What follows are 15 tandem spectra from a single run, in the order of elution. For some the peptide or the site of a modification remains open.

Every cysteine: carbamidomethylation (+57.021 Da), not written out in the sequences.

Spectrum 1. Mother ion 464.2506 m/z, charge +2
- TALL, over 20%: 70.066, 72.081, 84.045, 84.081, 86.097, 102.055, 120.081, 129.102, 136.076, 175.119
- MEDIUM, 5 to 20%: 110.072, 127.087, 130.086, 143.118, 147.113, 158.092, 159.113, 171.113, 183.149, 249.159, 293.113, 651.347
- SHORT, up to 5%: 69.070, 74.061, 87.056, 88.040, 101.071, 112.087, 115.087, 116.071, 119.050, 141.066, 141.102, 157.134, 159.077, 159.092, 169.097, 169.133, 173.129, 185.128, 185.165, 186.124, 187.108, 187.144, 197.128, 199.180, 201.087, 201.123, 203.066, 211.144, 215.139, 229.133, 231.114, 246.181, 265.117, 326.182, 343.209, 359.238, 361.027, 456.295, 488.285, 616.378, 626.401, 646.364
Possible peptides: {"YLYEIAR": "35%"}
Fragment matches: 86.097 is immonium L/I, 136.076 is immonium Y, 102.055 is immonium E, 84.045 is immonium E-H2O, 175.119 is y1, 249.159 is a2, 651.347 is y5, 158.092 is y1-NH3, 112.087 is immonium R-NH3, 359.238 is y3, 326.182 is y5²⁺, 488.285 is y4, 229.133 is y2-NH3

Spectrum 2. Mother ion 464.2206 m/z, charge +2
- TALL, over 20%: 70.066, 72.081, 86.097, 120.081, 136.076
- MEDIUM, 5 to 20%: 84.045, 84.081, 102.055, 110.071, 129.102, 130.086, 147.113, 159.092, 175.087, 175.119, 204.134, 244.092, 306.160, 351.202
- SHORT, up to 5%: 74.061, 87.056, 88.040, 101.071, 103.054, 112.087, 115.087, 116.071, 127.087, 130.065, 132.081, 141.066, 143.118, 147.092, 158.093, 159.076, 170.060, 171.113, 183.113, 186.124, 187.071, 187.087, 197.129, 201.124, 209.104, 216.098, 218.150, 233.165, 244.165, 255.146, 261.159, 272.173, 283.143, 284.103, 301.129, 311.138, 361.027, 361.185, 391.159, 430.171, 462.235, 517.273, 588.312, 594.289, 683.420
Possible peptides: {"FWNEFGK": "75%"}
Fragment matches: 120.081 is immonium F, 129.102 is y1-H2O, 84.081 is immonium K-NH3, 147.113 is y1, 159.092 is immonium W, 204.134 is y2, 351.202 is y3, 84.045 is immonium E-H2O, 130.086 is y1-NH3, 102.055 is immonium E, 306.160 is a2, 87.056 is immonium N, 186.124 is y2-H2O, 594.289 is y5, 462.235 is y4-H2O, 391.159 is NEF internal, 430.171 is WNE internal

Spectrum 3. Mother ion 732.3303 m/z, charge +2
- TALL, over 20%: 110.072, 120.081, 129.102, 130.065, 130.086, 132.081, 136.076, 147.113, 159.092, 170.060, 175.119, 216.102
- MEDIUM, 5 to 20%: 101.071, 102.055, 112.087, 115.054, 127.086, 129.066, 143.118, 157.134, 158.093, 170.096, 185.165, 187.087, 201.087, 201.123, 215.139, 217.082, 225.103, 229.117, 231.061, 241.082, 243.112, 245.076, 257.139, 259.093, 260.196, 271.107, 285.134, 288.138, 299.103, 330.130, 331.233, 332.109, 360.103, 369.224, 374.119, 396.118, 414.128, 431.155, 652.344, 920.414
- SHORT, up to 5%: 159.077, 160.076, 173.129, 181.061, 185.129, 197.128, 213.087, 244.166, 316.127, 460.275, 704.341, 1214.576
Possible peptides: {"WEDLTDDEEAIK": "99%"}
Calculated mass: 1462.6464 Da; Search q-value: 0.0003; Order not shown by the fragments: W1-E2, T5-D6, D7-E8
Fragment matches: 159.092 is immonium W, 129.102 is y1-H2O, 147.113 is y1, 130.086 is y1-NH3, 102.055 is immonium E, 332.109 is TDD internal, 331.233 is y3, 260.196 is y2, 374.119 is DEE internal, 288.138 is a2, 431.155 is b3, 920.414 is y8, 360.103 is DDE internal, 330.130 is EEA internal, 460.275 is y4, 316.127 is b2, 704.341 is y6

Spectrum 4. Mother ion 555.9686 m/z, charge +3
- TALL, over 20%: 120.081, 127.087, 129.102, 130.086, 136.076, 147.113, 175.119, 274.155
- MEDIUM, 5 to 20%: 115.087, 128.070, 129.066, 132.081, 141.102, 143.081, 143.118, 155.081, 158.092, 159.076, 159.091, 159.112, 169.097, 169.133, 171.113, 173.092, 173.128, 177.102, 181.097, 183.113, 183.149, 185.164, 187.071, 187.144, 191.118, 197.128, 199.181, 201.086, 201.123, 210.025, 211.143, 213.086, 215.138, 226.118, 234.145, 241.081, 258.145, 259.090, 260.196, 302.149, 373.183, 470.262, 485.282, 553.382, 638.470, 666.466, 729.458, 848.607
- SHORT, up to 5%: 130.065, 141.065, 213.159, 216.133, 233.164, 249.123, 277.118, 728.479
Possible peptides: unassigned

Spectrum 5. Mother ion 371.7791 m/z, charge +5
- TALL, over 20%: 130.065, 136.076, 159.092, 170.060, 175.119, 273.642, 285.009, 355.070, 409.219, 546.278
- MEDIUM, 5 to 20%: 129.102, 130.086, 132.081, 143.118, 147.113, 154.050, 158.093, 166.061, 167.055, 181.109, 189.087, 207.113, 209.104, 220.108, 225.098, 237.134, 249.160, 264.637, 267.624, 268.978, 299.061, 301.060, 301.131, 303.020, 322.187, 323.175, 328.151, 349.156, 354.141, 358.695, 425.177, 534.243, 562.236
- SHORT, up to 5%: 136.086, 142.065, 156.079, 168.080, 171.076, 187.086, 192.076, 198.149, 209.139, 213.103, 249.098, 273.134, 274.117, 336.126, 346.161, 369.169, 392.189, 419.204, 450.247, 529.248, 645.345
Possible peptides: {"SEHAHYLDWAVHSFR": "99%"}
Calculated mass: 1853.8598 Da; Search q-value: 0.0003; Order not shown by the fragments: S1-H3, Y6-W9
Fragment matches: 136.076 is immonium Y, 159.092 is immonium W, 273.642 is y4²⁺, 409.219 is y3, 175.119 is y1, 546.278 is y4, 209.104 is HA internal, 189.087 is a2, 562.236 is b5, 264.637 is y4-H2O²⁺, 354.141 is b3, 425.177 is b4, 534.243 is a5, 237.134 is VH internal, 322.187 is y2, 158.093 is y1-NH3, 181.109 is HA-CO internal, 323.175 is y5²⁺, 225.098 is HS internal, 358.695 is y6²⁺, 301.131 is HY internal, 529.248 is y4-NH3, 336.126 is b3-H2O, 346.161 is HAH internal, 273.134 is HY-CO internal, 645.345 is y5, 392.189 is y3-NH3, 209.139 is VH-CO internal

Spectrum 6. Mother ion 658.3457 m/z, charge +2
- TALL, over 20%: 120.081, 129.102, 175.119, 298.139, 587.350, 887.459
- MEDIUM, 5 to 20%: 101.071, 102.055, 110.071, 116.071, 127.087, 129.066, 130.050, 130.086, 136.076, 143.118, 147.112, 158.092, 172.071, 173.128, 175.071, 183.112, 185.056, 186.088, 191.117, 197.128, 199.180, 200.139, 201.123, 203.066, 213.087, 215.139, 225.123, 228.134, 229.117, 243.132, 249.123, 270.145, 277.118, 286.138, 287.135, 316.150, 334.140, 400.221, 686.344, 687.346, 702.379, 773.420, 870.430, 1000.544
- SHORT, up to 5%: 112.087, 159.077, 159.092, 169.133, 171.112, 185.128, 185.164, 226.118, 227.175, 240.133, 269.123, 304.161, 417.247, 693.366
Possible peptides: {"LSDINGELEAVR": "35%", "LSDNIGELEAVR": "30%"}
These differ by one swap of neighbours.
Fragment matches (first sequence): 175.119 is y1, 587.350 is y5, 298.139 is b3-H2O, 887.459 is y8, 201.123 is b2, 102.055 is immonium E, 173.128 is a2, 773.420 is y7, 316.150 is b3, 158.092 is y1-NH3, 1000.544 is y9, 183.112 is b2-H2O, 870.430 is y8-NH3, 112.087 is immonium R-NH3

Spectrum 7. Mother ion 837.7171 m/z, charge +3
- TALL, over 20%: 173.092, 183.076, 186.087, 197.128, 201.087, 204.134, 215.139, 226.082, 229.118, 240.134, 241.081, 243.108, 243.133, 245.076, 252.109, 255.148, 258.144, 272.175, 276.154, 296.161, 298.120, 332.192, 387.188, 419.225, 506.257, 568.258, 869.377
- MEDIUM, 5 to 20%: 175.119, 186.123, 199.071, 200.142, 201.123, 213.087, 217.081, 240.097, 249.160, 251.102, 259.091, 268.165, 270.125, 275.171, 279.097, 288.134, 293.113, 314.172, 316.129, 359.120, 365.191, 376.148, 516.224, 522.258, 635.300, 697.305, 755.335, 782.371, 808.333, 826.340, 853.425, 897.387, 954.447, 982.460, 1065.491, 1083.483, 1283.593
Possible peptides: {"EALEWLDENQTVEKEEYEEK": "90%"}
Calculated mass: 2510.1337 Da; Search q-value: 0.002; Order not shown by the fragments: E1-A2, E4-Q10, T11-V12, Y17-E18, E19-K20
Fragment matches: 201.087 is b2, 173.092 is a2, 258.144 is y2-H2O, 183.076 is b2-H2O, 276.154 is y2, 387.188 is y3-H2O, 296.161 is b3-H2O, 568.258 is y4, 826.340 is y6, 314.172 is b3, 954.447 is y7, 1083.483 is y8, 1065.491 is y8-H2O, 697.305 is y5, 808.333 is y6-H2O, 1283.593 is y10, 359.120 is DEN internal

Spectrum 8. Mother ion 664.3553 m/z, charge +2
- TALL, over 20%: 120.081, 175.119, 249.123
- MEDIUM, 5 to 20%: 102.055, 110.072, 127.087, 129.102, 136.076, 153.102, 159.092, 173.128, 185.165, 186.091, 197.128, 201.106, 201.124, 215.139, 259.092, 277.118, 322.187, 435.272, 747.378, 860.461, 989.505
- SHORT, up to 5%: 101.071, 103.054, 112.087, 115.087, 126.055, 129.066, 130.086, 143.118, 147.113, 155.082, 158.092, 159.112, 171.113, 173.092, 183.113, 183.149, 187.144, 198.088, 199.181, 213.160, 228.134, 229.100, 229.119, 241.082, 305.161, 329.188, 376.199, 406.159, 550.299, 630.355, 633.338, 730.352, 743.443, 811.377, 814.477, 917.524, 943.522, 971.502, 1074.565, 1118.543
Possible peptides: {"GVPMEALVEQVR": "90%"}
Calculated mass: 1326.6966 Da; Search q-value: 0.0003; Order not shown by the fragments: G1-P3, V8-V11
Fragment matches: 175.119 is y1, 129.102 is a2, 102.055 is immonium E, 943.522 is y8, 158.092 is y1-NH3, 101.071 is immonium Q, 1074.565 is y9, 630.355 is y5, 814.477 is y7, 743.443 is y6, 112.087 is immonium R-NH3
Likely co-fragmented peptide: FEELNM[+15.9949]DLFR/2 at m/z 665.31, with 277.118 is b2, 322.187 is y2, 406.159 is b3, 435.272 is y3, 550.299 is y4, 811.377 is y6

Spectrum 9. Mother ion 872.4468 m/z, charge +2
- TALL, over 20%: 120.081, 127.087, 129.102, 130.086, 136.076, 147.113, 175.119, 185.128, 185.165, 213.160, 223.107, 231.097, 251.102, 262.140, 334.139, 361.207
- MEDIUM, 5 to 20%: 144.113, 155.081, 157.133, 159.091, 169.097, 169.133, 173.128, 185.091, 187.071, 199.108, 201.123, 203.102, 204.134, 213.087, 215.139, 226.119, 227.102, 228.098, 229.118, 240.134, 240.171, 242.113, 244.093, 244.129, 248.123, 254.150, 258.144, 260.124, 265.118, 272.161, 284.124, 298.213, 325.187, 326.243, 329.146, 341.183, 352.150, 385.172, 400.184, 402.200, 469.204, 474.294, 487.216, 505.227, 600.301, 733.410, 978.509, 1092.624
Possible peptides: none found

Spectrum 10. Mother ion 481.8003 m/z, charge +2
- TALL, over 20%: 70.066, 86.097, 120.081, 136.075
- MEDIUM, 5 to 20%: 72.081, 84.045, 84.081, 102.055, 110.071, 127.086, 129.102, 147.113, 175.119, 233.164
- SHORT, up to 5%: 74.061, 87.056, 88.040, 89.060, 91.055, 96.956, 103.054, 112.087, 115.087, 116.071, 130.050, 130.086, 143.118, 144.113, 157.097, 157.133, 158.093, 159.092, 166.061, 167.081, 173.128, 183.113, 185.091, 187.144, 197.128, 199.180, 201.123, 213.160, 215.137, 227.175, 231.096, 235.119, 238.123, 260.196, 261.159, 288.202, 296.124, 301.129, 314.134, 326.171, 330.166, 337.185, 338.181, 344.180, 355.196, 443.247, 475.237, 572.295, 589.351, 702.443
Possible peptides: {"FLITDILK": "25%", "FLLTEVLK": "10%"}
The evidence is split between these peptides.
Fragment matches (first sequence): 120.081 is immonium F, 86.097 is immonium L/I, 84.081 is immonium K-NH3, 233.164 is a2, 129.102 is y1-H2O, 147.113 is y1, 130.086 is y1-NH3, 260.196 is y2, 197.128 is IT-H2O internal, 702.443 is y6, 261.159 is b2, 74.061 is immonium T, 215.137 is IT internal, 330.166 is ITD internal, 199.180 is LI-CO internal, 443.247 is LITD internal, 589.351 is y5, 227.175 is LI internal, 88.040 is immonium D, 187.144 is IT-CO internal

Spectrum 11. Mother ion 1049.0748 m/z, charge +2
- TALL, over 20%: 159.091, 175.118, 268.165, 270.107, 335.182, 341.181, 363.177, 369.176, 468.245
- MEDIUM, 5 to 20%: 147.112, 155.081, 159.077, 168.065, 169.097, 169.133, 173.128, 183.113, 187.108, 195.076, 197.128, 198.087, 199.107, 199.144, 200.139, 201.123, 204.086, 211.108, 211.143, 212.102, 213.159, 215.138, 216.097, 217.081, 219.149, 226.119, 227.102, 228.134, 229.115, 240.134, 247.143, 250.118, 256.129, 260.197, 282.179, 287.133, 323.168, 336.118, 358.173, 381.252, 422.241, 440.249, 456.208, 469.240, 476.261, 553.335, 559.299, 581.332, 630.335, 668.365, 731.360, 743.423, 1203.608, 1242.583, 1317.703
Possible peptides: unassigned

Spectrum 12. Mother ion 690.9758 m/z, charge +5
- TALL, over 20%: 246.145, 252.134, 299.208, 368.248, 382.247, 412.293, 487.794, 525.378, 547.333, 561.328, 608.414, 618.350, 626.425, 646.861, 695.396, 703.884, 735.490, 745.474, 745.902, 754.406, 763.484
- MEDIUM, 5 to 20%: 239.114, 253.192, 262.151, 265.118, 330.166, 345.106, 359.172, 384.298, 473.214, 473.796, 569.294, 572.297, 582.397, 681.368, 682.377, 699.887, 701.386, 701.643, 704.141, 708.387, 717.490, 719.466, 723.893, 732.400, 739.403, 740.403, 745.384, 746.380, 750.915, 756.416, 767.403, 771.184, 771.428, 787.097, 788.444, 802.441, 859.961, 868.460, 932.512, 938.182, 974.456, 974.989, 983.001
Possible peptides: no peptide assigned

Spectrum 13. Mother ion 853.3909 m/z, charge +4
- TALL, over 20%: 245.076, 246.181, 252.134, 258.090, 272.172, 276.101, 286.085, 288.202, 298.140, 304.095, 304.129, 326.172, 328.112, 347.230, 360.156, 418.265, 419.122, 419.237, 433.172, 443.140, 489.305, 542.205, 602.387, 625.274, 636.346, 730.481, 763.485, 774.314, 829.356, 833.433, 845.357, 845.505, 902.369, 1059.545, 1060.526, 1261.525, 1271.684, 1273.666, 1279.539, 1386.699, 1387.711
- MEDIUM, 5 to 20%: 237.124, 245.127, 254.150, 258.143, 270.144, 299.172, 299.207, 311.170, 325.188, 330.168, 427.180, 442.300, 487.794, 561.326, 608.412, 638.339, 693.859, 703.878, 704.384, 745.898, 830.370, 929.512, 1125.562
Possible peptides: no reliable match

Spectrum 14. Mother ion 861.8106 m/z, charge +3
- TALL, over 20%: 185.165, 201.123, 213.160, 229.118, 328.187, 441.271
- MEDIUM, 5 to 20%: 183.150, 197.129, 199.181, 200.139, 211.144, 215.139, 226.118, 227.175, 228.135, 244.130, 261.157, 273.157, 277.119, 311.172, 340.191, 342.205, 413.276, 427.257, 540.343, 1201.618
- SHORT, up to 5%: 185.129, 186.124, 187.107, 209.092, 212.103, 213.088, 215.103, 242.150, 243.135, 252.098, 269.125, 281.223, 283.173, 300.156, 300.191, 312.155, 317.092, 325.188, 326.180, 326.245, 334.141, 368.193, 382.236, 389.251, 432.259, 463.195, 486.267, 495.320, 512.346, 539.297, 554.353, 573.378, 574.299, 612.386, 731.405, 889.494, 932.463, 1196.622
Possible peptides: no reliable match

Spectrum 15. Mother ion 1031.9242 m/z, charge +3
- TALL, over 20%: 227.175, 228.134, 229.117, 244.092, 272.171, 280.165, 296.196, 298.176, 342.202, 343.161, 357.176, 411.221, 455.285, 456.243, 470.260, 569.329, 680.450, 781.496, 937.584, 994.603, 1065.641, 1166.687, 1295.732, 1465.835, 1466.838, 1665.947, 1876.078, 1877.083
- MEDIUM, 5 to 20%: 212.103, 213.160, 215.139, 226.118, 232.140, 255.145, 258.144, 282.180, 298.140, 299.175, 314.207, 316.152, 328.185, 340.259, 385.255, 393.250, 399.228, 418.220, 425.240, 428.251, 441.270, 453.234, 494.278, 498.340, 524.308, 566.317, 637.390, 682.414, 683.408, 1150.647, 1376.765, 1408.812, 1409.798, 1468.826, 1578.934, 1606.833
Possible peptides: no reliable match

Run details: enzyme=trypsin. The data were collected using HCD fragmentation.